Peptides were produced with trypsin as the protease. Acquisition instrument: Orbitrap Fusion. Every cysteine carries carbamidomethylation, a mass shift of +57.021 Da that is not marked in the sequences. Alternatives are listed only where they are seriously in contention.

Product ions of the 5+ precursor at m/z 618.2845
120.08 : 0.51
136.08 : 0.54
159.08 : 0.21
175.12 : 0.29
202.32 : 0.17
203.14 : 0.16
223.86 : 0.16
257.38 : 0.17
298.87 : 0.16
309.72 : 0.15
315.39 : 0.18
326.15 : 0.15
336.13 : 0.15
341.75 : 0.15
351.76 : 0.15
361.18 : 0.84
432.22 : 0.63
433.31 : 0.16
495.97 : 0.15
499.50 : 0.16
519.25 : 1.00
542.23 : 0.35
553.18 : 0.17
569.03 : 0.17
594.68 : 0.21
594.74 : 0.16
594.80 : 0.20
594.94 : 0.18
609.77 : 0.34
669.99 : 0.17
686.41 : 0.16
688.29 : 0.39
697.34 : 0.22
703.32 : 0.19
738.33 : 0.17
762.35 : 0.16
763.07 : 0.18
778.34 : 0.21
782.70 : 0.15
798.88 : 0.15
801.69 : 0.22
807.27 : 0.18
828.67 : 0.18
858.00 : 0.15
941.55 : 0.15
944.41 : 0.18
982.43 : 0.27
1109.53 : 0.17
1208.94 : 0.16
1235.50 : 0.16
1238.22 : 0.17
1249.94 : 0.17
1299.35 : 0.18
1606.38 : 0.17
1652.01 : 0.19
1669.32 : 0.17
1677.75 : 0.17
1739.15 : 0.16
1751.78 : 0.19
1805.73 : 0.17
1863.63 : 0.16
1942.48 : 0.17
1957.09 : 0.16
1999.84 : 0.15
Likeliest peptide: SSLPHHM[Oxidation]GGYYEVGYGGRDATFGLSAGER [strong, 90%]
Formula: C134H195N39O44S | Monoisotopic mass: 3086.3941 Da | Mass error: -2.6 ppm | Explained intensity: 34% | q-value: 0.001
Peak annotations: 120.08: immonium F, 136.08: immonium Y, 175.12: y1+, 361.18: y3+, 432.22: y4+, 519.25: y5+, 542.23: b10++, 688.29: b12++, 697.34: y14++, 798.88: y16-NH3++